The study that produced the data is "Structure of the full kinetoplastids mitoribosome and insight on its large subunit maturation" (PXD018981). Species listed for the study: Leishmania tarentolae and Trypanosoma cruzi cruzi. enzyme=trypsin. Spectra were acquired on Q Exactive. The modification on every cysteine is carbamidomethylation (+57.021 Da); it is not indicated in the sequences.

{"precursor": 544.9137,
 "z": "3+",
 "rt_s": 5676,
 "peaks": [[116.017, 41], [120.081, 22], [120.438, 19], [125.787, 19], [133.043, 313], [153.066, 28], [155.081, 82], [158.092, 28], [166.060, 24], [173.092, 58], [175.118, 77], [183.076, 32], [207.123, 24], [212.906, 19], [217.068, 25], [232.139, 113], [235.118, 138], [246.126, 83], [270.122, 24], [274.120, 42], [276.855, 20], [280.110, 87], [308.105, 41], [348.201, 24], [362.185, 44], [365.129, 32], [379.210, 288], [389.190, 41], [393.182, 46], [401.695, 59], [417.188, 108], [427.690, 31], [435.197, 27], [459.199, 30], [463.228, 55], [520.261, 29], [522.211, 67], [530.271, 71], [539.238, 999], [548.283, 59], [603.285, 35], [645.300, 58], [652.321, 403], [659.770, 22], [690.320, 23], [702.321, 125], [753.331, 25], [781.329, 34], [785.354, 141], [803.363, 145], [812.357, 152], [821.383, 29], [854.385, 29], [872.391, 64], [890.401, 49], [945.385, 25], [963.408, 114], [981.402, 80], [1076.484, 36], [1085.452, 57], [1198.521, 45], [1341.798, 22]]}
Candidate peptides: {"EAPHLN(+0.98)GTCICFGR": "98%"}
Modifications: deamidation on N6 | Chemical formula: C68H105N21O22S2 | Matched intensity: 81% | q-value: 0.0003 | Neutral mass: 1631.719 Da | Residues the ladder does not order: E1-H4, N6-T8
Matched peaks:
- y1 +R, 175.12
- y2 +G, 232.14
- y3 +F, 379.21
- y4 +C, 539.24
- y4(2+), 270.12
- y5 +I, 652.32
- y6 +C, 812.36
- y9 +N(+0.98)GT, 1085.45
- y10 +L, 1198.52
- b4, 435.20
- b5 +L, 548.28
- b8 +N(+0.98)GT, 821.38
- b9 +C, 981.40
- y1-NH3, 158.09
- y3-NH3, 362.19
- y4-NH3, 522.21
- b2-H2O, 183.08
- b4-H2O, 417.19
- b5-H2O, 530.27
- b6-H2O, 645.30
- b7-H2O, 702.32
- b8-H2O, 803.36
- b9-H2O, 963.41
- b10-H2O, 1076.48
- a2, 173.09
- int(PH-CO), 207.12
- int(PH), 235.12
- int(CI-CO), 246.13
- int(CI), 274.12
- int(CF-CO), 280.11
- int(CF), 308.11
- int(PHL), 348.20
- int(CFG), 365.13
- int(PHLN(+0.98)), 463.23
- imm. F, 120.08
- imm. C(cam), 133.04